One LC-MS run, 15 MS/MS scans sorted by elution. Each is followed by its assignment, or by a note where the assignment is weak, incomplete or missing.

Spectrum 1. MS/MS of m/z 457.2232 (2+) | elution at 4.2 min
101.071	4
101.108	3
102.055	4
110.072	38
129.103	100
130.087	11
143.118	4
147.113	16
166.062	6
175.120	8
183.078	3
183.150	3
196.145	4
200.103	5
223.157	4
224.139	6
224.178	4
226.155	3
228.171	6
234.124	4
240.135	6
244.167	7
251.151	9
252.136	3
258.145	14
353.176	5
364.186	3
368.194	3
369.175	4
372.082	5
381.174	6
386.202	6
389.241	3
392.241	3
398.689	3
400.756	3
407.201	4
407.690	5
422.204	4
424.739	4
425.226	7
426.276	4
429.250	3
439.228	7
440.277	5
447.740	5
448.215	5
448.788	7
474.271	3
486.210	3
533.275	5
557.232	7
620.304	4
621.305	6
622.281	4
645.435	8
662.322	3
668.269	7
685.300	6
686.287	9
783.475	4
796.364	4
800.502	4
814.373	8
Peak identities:
y1-H2O	129.103
y1	147.113
y1-NH3	130.087
y6	686.287
y7	814.373
y2	244.167
parent-CH4SO++	425.226
y6-H2O	668.269
b2	228.171
b3	381.174
parent-H2O++	448.215
y5	533.275
y7++	407.690
a3	353.176
E[Cation:Al]AM[Oxidation] internal	372.082
y6-CH4SO	622.281
y7-H2O	796.364
imm K	101.108
y7-H2O++	398.689
y2-H2O	226.155
Suggested sequence: VKEAM[Oxidation]APK with an aluminium ion in place of three protons (+23.958 Da) (unlocalised)
Posterior probability: 0.90
Protein: Beta-casein (CSN2, P02666) | Species: Bos taurus | Neutral mass: 912.432 Da

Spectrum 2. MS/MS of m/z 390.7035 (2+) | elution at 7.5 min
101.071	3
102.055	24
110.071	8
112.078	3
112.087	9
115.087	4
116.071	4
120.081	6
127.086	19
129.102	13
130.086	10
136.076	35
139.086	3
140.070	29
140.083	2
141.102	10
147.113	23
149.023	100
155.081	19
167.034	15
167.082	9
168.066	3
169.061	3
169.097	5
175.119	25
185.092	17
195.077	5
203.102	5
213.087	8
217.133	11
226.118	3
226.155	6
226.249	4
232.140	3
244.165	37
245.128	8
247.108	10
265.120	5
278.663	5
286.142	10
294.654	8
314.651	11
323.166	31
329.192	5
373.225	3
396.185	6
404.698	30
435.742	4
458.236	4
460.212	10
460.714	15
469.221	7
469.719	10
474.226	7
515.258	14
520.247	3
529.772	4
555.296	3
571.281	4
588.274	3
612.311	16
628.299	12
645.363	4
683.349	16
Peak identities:
y1	175.119
imm E	102.055
y6	612.311
y7	683.349
a2	141.102
imm R-NH3	112.087
b2	169.097
y4	458.236
b7-H2O	588.274
b3	226.118
Suggested sequence: PAGPPGER
Posterior probability: 0.65
Close rivals: another sequence or form [0.35]
Neutral mass: 779.392 Da

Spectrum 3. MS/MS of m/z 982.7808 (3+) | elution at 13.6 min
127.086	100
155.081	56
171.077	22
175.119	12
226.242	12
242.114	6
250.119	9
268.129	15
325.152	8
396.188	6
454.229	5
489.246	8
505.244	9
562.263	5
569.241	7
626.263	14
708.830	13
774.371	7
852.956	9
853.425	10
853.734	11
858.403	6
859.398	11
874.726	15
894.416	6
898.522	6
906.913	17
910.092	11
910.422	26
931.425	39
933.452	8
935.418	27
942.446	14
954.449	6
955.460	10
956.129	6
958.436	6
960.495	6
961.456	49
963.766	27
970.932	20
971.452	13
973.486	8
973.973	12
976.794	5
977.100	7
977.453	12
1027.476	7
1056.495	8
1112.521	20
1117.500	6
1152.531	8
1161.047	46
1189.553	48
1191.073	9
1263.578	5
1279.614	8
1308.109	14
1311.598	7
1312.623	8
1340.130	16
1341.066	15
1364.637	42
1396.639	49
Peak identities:
a2	127.086
b2	155.081
y30++	1396.639
y26++	1189.553
y25++	1161.047
y30+++	931.425
y20++	935.418
P[Oxidation]G internal	171.077
y24++	1112.521
y21++	970.932
y19++	906.913
y29++	1340.130
b3	268.129
b7	626.263
y15++	708.830
b21-H2O++	971.452
y1	175.119
y9	859.398
b3-H2O	250.119
b4	325.152
y25-NH3++	1152.531
y5	489.246
b6	569.241
y28++	1311.598
parent-NH3+++	977.100
y22++	1027.476
GAP[Oxidation] internal	242.114
parent-H2O+++	976.794
Suggested sequence: GPP[Oxidation]GP[Oxidation]MGPP[Oxidation]GLAGPP[Oxidation]GESGREGAP[Oxidation]GAEGSP[Oxidation]GR
Posterior probability: 0.30
Close rivals: another sequence or form [0.70]
Neutral mass: 2945.321 Da

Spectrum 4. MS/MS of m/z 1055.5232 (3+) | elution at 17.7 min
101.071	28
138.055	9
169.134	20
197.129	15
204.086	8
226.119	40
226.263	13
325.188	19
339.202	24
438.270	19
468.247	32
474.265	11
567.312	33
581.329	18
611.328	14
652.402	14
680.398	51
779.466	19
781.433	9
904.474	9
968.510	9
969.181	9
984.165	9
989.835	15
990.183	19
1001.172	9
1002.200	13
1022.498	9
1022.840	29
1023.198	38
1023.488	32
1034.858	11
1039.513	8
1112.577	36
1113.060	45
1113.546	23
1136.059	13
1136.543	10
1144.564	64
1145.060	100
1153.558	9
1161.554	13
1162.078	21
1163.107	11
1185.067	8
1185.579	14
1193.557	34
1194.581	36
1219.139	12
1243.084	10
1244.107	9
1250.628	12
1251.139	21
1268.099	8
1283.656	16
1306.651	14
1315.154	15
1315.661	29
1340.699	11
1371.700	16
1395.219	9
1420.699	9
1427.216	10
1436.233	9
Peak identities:
y20-H3PO4++ iso1	1145.060
y20-H3PO4++	1144.564
b6	680.398
y20++	1193.557
b5	567.312
PQLE internal	468.247
y26+++ iso1	1022.840
y23-H3PO4++ iso1	1315.661
imm Q	101.071
PQL internal	339.202
y22-H3PO4++ iso1	1251.139
a2	169.134
b4	438.270
b7	779.466
b3	325.188
PQLEI internal	581.329
y24-H3PO4++	1371.700
b2	197.129
y23-H3PO4++	1315.154
y5	611.328
a6	652.402
y20-CH4SO++	1161.554
y22-H3PO4++	1250.628
y4	474.265
y21++	1243.084
y7	781.433
y15++	904.474
y24++	1420.699
y26+++	1022.498
Suggested sequence: VPQLEIVPNS[Phospho]AEERLHSM[Oxidation]KEGIHAQQK
Posterior probability: 0.45
Close rivals: VPQLEIVPNSAEERLHS[Phospho]M[Oxidation]KEGIHAQQK [0.35]; another sequence or form [0.20]
Neutral mass: 3163.548 Da

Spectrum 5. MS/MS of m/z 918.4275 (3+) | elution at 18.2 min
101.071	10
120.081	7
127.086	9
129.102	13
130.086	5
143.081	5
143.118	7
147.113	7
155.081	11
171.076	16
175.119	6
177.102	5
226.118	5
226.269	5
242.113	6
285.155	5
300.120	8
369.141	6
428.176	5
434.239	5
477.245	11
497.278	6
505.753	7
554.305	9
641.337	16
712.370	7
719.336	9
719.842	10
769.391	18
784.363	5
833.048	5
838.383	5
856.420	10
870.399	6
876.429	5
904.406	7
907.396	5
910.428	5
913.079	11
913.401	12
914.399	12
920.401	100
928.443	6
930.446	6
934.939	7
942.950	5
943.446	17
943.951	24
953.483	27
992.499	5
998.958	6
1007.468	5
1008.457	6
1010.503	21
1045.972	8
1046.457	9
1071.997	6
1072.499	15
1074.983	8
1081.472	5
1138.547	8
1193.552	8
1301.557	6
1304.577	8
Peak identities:
y11	953.483
y12	1010.503
y7	641.337
y20++	913.401
y11++	477.245
imm Q	101.071
y13	1138.547
y20-H2O++	904.406
y12++	505.753
imm F	120.081
SGP internal	242.113
y1	175.119
y12-H2O	992.499
a2	177.102
GPA internal	226.118
Suggested sequence: GFTGLQGLPGPPGPS[Phospho]GDQGASGPAGPSGPR
Posterior probability: 0.25
Close rivals: GFT[Phospho]GLQGLPGPPGPSGDQGASGPAGPSGPR [0.20]; another sequence or form [0.55]
Neutral mass: 2752.261 Da

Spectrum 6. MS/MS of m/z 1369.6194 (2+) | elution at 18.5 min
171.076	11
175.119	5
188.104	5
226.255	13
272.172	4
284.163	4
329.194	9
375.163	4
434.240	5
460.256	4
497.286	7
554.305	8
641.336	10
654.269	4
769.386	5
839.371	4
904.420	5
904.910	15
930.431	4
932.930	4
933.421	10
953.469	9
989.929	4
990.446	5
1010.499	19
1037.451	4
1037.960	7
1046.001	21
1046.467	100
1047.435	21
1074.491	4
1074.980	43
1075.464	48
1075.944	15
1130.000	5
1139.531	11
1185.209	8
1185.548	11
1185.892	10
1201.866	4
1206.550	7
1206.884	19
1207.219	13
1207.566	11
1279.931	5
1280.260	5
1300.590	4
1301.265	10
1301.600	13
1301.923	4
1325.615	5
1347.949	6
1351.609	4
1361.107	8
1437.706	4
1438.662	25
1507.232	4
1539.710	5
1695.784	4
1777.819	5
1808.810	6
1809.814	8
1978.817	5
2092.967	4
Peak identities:
y12	1010.499
y7	641.336
y11	953.469
y3	329.194
y6	554.305
y23-NH3++ iso1	1037.960
y5	497.286
y1	175.119
y25-NH3++	1130.000
y9	769.386
y23-NH3++	1037.451
y2	272.172
y24++	1074.491
Suggested sequence: GFSGLQGPPGPPGS[Phospho]PGEQGPSGASGPAGPR isolated at M+1
Posterior probability: 0.70
Close rivals: GFS[Phospho]GLQGPPGPPGSPGEQ[Deamidated]GPSGASGPAGPR [0.15]
Protein: Collagen alpha-1(I) chain (COL1A1, P02452) | Species: Homo sapiens | Neutral mass: 2737.224 Da (M+1 peak)

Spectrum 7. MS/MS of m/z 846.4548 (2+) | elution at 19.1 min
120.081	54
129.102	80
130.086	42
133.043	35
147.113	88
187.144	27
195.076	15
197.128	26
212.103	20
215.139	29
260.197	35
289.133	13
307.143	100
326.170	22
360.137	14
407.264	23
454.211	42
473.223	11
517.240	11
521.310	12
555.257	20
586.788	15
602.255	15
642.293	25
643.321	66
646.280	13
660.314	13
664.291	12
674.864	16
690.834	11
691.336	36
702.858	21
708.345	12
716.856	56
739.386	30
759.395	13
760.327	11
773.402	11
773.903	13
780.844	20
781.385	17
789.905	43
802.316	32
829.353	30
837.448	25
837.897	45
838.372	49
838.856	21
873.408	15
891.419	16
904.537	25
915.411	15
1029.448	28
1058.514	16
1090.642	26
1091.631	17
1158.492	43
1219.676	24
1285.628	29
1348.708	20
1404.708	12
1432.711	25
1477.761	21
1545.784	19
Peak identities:
y1	147.113
y1-H2O	129.102
b10++	643.321
b11++	716.856
imm F	120.081
y12++	789.905
y1-NH3	130.086
y2	260.197
y11++	739.386
b2	215.139
b10	1285.628
a2	187.144
y8	1090.642
b2-H2O	197.128
parent-H2O++	837.448
b11	1432.711
y7	904.537
y9	1219.676
y3	407.264
b3-H2O	326.170
y11	1477.761
y10	1348.708
b12	1545.784
y12-NH3++	781.385
y10++	674.864
b8	1058.514
TEE internal	360.137
b12++ iso1	773.903
y4	521.310
a11	1404.708
b11-NH3++	708.345
b12++	773.402
b4	473.223
Suggested sequence: LTEEEK[Carboxymethyl]NRLNFLK
Posterior probability: 0.75
Close rivals: another sequence or form [0.25]
Neutral mass: 1690.895 Da

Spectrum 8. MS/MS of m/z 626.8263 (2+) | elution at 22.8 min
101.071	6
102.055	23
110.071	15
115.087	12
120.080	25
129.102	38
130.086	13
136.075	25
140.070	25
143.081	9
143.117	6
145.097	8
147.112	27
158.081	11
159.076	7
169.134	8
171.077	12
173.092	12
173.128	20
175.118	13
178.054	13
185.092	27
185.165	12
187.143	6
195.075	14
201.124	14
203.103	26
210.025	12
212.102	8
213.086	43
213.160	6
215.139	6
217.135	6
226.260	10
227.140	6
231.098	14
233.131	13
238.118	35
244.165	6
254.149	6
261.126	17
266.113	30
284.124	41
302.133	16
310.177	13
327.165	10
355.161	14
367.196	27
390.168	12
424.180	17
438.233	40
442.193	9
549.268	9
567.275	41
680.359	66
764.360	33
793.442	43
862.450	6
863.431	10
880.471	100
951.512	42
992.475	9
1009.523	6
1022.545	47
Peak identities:
y8	880.471
y6	680.359
y10	1022.545
y7	793.442
b2-H2O	213.086
y9	951.512
b3-H2O	284.124
y5	567.275
y4	438.233
y1-H2O	129.102
y3	367.196
y1	147.112
a2	203.103
imm Y	136.075
a1	102.055
SL-CO internal	173.128
b3	302.133
SL internal	201.124
b4-H2O	355.161
b2	231.098
y2	310.177
y1-NH3	130.086
AA-CO internal	115.087
TA internal	173.092
AA internal	143.081
b5-H2O	442.193
TA-CO internal	145.097
AS internal	159.076
Suggested sequence: ETAASLLQ[Deamidated]AGYK
Posterior probability: 0.99
PTMs: deamidation on Q8 | Calculated monoisotopic mass: 1251.6347 Da | Share of listed intensity explained: 63% | Cleavages seen: 10 of 11 | Protein: Prothrombin (F2, P00734) | Species: Homo sapiens | Neutral mass: 1251.638 Da

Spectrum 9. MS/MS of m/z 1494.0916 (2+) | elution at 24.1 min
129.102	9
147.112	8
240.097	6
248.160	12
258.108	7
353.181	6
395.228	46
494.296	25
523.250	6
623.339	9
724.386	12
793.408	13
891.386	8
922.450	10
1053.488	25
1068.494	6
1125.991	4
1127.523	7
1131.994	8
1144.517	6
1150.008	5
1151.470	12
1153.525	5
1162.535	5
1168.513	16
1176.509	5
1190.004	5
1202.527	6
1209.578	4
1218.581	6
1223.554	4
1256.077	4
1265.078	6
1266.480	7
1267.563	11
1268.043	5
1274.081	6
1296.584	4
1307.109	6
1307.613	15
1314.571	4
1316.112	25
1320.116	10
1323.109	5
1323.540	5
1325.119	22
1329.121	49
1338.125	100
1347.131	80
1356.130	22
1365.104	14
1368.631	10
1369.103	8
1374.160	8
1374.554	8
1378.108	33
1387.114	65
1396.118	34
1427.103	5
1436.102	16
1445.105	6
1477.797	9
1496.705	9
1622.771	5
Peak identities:
y3	395.228
y4	494.296
y9-H3PO4	1053.488
y10-H3PO4	1168.513
y7-H3PO4	793.408
y6	724.386
y9	1151.470
y2	248.160
y12-H3PO4	1368.631
y8-H3PO4	922.450
y1-H2O	129.102
y5	623.339
y7	891.386
y1	147.112
b2	258.108
parent-H3PO4++	1445.105
b3-H2O	353.181
b2-H2O	240.097
y20-H3PO4++	1176.509
y19-H3PO4++	1125.991
Suggested sequence: EQLS[Phospho]TS[Phospho]EENSKKTVDMES[Phospho]TEVFTK
Posterior probability: 0.40
Close rivals: EQLS[Phospho]TSEENS[Phospho]KKTVDMES[Phospho]TEVFTK [0.40]; EQLST[Phospho]S[Phospho]EENSKKTVDMES[Phospho]TEVFTK [0.05]; another sequence or form [0.15]
Protein: Alpha-S2-casein (CSN1S2, P02663) | Species: Bos taurus | Neutral mass: 2986.169 Da

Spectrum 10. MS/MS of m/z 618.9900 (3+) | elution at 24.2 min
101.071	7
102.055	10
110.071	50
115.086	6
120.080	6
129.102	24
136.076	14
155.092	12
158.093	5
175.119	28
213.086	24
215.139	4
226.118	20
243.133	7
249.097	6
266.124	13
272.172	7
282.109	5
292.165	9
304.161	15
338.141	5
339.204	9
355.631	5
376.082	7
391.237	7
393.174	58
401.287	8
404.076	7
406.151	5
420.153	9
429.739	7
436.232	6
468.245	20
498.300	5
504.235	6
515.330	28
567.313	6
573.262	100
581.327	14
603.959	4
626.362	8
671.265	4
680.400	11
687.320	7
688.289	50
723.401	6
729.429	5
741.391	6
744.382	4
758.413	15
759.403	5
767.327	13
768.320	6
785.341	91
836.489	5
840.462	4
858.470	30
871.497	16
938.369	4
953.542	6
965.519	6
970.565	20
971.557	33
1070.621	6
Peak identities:
y5-H2O	573.262
y7	785.341
y7++	393.174
y6	688.289
b8	971.557
b7	858.470
y1	175.119
PQ internal	226.118
PQLE internal	468.245
y2	304.161
PQLEI internal	581.327
imm Y	136.076
y7-H2O	767.327
PQLEIV internal	680.400
imm E	102.055
b2	292.165
PQL internal	339.204
LE internal	243.133
b7++	429.739
imm Q	101.071
b3	391.237
y7-NH3	768.320
b9	1070.621
b8-H2O	953.542
b6	729.429
PN[Ammonia-loss]S internal	282.109
y1-NH3	158.093
y6-NH3	671.265
LE-CO internal	215.139
b7-H2O	840.462
Suggested sequence: YKVPQLEIVPN[Ammonia-loss]SAEER
Posterior probability: 0.70
Close rivals: another sequence or form [0.30]
Neutral mass: 1853.948 Da

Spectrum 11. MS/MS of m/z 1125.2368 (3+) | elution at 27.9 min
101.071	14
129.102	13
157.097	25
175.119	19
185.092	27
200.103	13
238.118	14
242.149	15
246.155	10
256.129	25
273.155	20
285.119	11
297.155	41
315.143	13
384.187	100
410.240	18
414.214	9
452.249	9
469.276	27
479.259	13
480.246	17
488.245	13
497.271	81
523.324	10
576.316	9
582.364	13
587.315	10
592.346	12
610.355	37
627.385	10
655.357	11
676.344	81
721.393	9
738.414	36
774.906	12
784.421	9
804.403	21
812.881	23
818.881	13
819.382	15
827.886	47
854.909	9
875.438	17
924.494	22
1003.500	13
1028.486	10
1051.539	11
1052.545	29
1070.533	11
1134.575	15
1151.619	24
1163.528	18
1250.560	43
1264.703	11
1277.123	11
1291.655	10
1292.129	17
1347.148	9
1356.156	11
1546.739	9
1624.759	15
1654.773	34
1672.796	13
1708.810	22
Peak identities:
b4	384.187
y6	676.344
b5	497.271
y11	1250.560
PAQ internal	297.155
b6	610.355
b7	738.414
b9	1052.545
b2	185.092
a5	469.276
b3	256.129
a2	157.097
b10	1151.619
b8	924.494
y14	1708.810
y7	804.403
y1	175.119
y10	1163.528
PAQI internal	410.240
y8	875.438
b5-NH3	480.246
QI internal	242.149
imm Q	101.071
b3-H2O	238.118
a6	582.364
QW internal	315.143
AQ internal	200.103
b5-H2O	479.259
y9	1003.500
b6-H2O	592.346
b11	1264.703
b22-NH3++	1277.123
PAQIL internal	523.324
y2	246.155
b7-NH3	721.393
WQV internal	414.214
y14++	854.909
Suggested sequence: SPAQILQWQVLSNTVPAK[Hex]SC[Carbamidomethyl]QAQPTTMAR
Posterior probability: 0.90
PTMs: a hexose on K18 and carbamidomethylation on C20 | Calculated monoisotopic mass: 3372.6806 Da | Share of listed intensity explained: 70% | Cleavages seen: 19 of 28 | Protein: Kappa-casein (CSN3, P02668) | Species: Bos taurus | Neutral mass: 3372.689 Da

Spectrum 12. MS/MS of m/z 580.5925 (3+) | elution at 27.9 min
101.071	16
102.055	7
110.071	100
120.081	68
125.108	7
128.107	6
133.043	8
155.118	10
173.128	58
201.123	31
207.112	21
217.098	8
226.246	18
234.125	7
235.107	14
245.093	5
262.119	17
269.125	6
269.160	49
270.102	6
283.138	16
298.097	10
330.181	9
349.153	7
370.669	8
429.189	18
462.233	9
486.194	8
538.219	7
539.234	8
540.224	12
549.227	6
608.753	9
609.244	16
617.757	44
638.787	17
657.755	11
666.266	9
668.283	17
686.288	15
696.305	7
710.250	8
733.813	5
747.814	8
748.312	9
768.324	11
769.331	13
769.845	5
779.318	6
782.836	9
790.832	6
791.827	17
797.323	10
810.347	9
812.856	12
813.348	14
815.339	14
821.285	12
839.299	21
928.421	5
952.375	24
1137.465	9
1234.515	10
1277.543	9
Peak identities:
imm H	110.071
imm F	120.081
a2	173.128
y2	269.160
b2	201.123
y7	952.375
y6	839.299
SF-CO internal	207.112
y3	429.189
FN internal	262.119
y5-H2O	668.283
imm Q	101.071
y5	686.288
SF internal	235.107
y6-H2O	821.285
y4-NH3	540.224
C[Carbamidomethyl]H internal	298.097
b4	462.233
b3-H2O	330.181
imm C(cam)	133.043
SF-H2O internal	217.098
imm E	102.055
FN-CO internal	234.125
SFN internal	349.153
C[Carbamidomethyl]H-CO internal	270.102
Suggested sequence: LSFNPTQLEEQC[Carbamidomethyl]HI, carrying an aluminium ion in place of three protons (+23.958 Da) at an undetermined site
Posterior probability: 0.90
Protein: Beta-lactoglobulin (LGB, P02754) | Species: Bos taurus | Neutral mass: 1738.756 Da

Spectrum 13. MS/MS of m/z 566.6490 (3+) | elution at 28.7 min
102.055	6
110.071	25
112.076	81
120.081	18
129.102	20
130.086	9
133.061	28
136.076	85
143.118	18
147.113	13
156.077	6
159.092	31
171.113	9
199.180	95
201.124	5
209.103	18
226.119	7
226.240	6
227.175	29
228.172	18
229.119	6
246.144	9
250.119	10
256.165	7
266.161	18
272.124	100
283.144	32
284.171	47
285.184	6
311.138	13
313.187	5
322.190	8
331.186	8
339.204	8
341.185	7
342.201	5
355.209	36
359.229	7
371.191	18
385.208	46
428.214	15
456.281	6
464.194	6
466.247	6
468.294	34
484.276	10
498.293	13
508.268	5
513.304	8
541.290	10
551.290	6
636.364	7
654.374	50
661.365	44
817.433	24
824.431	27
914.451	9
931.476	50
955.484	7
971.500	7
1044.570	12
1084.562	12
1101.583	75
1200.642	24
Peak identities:
DK[Formyl] internal	272.124
a2	199.180
imm Y	136.076
y9	1101.583
b6	654.374
y7	931.476
y2	284.171
LDK[Formyl] internal	385.208
y3	355.209
y4	468.294
imm W	159.092
b2	227.175
imm H	110.071
y10	1200.642
y6	817.433
y1-H2O	129.102
y2-H2O	266.161
DK[Formyl]V internal	371.191
AH internal	209.103
K[Formyl]V-CO internal	228.172
GI-CO internal	143.118
DK[Formyl]VG internal	428.214
b4	498.293
y1	147.113
y9-NH3	1084.562
b9	1044.570
LDK[Formyl]V internal	484.276
y1-NH3	130.086
y7-NH3	914.451
GI internal	171.113
K[Formyl]V internal	256.165
b6-H2O	636.364
y9++	551.290
LD internal	229.119
y7++	466.247
NYW internal	464.194
LD-CO internal	201.124
b3	342.201
K[Formyl]VG internal	313.187
WLAH internal	508.268
Suggested sequence: ILDK[Formyl]VGINYWLAHK
Posterior probability: 0.90
PTMs: formylation on K4 | Calculated monoisotopic mass: 1696.9301 Da | Share of listed intensity explained: 73% | Cleavages seen: 12 of 13 | Protein: Alpha-lactalbumin (LALBA, P00711) | Species: Bos taurus | Neutral mass: 1696.925 Da

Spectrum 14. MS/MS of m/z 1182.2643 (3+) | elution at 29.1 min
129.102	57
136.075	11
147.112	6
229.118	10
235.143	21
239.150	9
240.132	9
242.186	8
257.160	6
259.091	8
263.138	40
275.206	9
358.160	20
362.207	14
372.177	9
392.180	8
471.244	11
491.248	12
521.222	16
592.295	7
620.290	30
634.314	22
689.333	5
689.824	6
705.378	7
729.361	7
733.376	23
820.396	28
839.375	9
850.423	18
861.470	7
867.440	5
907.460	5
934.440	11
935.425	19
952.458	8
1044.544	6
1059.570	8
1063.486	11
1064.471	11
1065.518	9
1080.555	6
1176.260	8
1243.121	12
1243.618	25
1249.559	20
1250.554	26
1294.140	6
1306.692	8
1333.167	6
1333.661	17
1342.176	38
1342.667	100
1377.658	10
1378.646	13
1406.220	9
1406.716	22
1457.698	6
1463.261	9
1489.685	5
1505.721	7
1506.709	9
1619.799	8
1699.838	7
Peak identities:
b12	1342.667
y1-H2O	129.102
b2	263.138
b5	620.290
y7	820.396
y10	1250.554
y21++	1243.618
b6	733.376
y24++	1406.716
a2	235.143
VEE internal	358.160
y8	935.425
b15++	850.423
y23-H2O++	1333.661
YVEE internal	521.222
b3	362.207
y11	1378.646
b4	491.248
y9	1064.471
imm Y	136.075
b8-NH3++	471.244
VE internal	229.118
y12	1506.709
y2	275.206
y25++	1463.261
EEL internal	372.177
parent-H2O+++	1176.260
EE internal	259.091
LK internal	242.186
b9	1059.570
YVE internal	392.180
y13	1619.799
a5	592.295
a6	705.378
b15	1699.838
b7	861.470
b13++	729.361
QK internal	257.160
y17++	1044.544
y11++	689.824
y22++	1294.140
b13	1457.698
y1	147.112
y12-NH3	1489.685
Suggested sequence: VYVEELKPTPEGDLEILLQKWEN[Deamidated]GEC[Carbamidomethyl]AQKK
Posterior probability: 0.95
PTMs: deamidation on N23 and carbamidomethylation on C26 | Calculated monoisotopic mass: 3543.7807 Da | Share of listed intensity explained: 76% | Cleavages seen: 20 of 29 | Protein: Beta-lactoglobulin (LGB, P02754) | Species: Bos taurus | Neutral mass: 3543.771 Da

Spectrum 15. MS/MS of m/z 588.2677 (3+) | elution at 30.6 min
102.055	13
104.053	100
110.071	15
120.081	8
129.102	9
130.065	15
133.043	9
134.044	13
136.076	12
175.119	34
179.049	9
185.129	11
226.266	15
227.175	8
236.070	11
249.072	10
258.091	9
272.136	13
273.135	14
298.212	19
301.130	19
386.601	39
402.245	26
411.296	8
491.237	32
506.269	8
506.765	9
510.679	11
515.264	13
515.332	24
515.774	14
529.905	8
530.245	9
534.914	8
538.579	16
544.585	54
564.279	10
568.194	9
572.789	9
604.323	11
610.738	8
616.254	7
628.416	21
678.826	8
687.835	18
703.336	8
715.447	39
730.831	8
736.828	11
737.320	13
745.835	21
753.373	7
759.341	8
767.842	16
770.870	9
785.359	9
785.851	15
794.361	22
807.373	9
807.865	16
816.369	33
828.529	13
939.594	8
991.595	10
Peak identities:
imm M	104.053
y13+++	544.585
y6	715.447
y1	175.119
y13++	816.369
y3	402.245
y4	515.332
y5	628.416
y11++	687.835
y12++	767.842
y13-NH3++	807.865
y2-NH3	272.136
y7	828.529
imm E	102.055
imm Y	136.076
y8	991.595
y9-NH3++	564.279
y9++	572.789
imm C(cam)	133.043
y13-H2O++	807.373
PC[Carbamidomethyl] internal	258.091
y12-NH3++	759.341
LI internal	227.175
y11-H2O++	678.826
Suggested sequence: MPC[Carbamidomethyl]TEDYLSLILNR and a potassium ion in place of a proton (+37.956 Da), position not fixed by the fragments
Posterior probability: 0.90
Protein: Albumin (ALB, P02769) | Species: Bos taurus | Neutral mass: 1761.781 Da

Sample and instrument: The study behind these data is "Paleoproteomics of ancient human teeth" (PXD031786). The sample originates from Homo sapiens. Recorded for this sample: material: ancient tooth. The proteins underwent trypsin digestion. The instrument in this experiment was Orbitrap Exploris 480.